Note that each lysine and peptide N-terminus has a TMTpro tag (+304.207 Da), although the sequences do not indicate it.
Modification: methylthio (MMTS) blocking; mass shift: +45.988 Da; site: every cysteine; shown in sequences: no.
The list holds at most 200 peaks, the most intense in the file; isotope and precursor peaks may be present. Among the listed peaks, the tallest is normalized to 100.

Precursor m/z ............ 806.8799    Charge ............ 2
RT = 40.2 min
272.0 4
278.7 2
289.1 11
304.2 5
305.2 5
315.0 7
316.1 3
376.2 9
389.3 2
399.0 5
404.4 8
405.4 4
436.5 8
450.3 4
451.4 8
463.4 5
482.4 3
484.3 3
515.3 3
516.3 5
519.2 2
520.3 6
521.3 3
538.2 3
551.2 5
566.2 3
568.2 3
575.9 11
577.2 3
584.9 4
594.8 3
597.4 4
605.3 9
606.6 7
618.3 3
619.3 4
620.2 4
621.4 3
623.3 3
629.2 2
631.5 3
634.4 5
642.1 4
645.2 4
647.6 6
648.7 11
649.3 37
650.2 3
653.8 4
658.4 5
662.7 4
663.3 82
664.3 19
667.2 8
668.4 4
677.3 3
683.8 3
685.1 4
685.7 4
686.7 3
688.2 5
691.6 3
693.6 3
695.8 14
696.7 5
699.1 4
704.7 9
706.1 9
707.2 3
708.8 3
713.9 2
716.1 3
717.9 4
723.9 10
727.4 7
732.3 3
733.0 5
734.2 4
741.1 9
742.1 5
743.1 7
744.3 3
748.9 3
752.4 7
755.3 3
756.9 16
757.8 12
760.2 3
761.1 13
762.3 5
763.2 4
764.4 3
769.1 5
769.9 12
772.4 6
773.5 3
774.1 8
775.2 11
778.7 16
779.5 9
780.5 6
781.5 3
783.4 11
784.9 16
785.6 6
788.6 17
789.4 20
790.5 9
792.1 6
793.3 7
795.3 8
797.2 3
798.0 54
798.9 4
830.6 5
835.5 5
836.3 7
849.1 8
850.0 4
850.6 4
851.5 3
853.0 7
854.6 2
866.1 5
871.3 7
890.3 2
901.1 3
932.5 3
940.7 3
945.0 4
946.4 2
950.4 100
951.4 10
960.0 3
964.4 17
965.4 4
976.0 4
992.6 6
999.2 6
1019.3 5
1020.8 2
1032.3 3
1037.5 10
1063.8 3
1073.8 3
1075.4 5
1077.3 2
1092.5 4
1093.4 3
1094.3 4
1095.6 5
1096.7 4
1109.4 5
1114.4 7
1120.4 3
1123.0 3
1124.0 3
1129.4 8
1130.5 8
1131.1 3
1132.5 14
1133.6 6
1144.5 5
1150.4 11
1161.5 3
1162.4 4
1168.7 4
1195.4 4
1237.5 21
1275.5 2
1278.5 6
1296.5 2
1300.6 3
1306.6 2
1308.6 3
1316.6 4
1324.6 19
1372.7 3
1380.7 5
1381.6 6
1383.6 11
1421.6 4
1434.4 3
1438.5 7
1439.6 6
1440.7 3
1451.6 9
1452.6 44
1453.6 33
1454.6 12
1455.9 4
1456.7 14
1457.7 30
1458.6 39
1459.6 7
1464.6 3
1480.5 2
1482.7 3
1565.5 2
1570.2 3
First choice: ASGEWDSGTENR - 99%
Modified residues: only the fixed ones
Chemical formula: C60[13C]7H102N18[15N]2O26
Mass error: +0.2 ppm
Matched intensity: 31%
Cleavages seen: 9 of 11
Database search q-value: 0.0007
Protein's organism: Homo sapiens
Precursor neutral mass: 1611.745 Da
Residues whose order the peaks leave open: W5-D6, T9-E10
Fragment assignments: 289.1 y2 | 376.2 b1 | 519.2 y4 | 520.3 b3 | 521.3 b3 13C | 575.9 y10^2 | 649.3 b4 | 650.2 b4 13C | 663.3 y6 | 664.3 y6 13C | 798.0 parent-H2O^2 | 946.4 y8-H2O | 950.4 b6 | 951.4 b6 13C | 964.4 y8 | 965.4 y8 13C | 1037.5 b7 | 1075.4 y9-H2O | 1132.5 y10-H2O | 1133.6 y10-H2O 13C | 1150.4 y10 | 1237.5 y11 | 1324.6 b10 | 1421.6 b11-NH3 | 1438.5 b11 | 1439.6 b11 13C

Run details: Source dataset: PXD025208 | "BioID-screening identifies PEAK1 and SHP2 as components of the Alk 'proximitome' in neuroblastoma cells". Species sampled: Homo sapiens. The study used BioID proximity labelling to identify proteins near the receptor tyrosine kinase ALK in neuroblastoma cells. Cells expressing inducible ALK-BirA* fusions were stimulated with ALKAL ligands with or without the ALK inhibitor lorlatinib. Biotinylated proteins were pulled down and quantified by TMT multiplexing. Sample conditions: strain: neuroblastoma cell line expressing inducible ALK-BirA*; material: cells; extract: streptavidin pull-down of biotinylated proteins. Protease: trypsin. Acquisition details: instrument Orbitrap Fusion Lumos, fragmentation CID. Fragment m/z values are accurate only to about 0.5.